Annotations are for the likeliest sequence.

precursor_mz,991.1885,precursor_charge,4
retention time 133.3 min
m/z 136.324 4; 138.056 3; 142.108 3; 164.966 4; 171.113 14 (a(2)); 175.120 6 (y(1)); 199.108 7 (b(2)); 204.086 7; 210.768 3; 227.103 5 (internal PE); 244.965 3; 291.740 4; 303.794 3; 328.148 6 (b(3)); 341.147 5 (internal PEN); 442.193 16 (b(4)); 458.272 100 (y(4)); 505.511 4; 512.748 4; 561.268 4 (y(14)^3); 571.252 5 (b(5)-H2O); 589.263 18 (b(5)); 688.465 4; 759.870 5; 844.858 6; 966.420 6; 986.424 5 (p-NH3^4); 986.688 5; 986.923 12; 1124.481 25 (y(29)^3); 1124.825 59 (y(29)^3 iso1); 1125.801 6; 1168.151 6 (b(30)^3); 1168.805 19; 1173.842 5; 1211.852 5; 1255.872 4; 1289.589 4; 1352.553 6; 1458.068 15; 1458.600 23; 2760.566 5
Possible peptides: {"TPENFPDAGLEMNYC(+57.02)RNPDGDKGPWC(+57.02)YTTDPSVR isolated at M+2": "55%", "something else": "45%"}

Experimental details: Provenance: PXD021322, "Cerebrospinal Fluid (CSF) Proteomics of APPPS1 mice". Sample source (organism): Mus musculus. Digestion was done with trypsin. The fragmentation method was HCD, and the measurements were made on Q Exactive.